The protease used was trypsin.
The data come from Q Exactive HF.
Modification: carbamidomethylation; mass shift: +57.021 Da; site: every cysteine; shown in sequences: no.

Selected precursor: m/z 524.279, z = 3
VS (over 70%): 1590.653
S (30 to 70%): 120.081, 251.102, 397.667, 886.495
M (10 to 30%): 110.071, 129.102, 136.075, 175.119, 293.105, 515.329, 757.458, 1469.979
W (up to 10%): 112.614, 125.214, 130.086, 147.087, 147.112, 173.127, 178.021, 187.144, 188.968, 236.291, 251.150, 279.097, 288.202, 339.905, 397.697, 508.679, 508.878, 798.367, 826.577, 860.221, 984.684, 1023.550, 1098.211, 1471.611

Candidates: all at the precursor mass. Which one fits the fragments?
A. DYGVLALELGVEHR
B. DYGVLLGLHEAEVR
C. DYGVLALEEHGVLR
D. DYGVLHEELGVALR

Final answer: D, DYGVLHEELGVALR. Ion types: b and y; matched: 3 for A, 3 for B, 4 for C and 7 for D.

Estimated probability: 99%
Fragment matches: 175.119 is y1+; 288.202 is y2+; 515.329 is y5+; 757.458 is y7+; 886.495 is y8+; 1023.550 is y9+; 279.097 is b2+; 251.102 is a2+; 110.071 is imm. H; 136.075 is imm. Y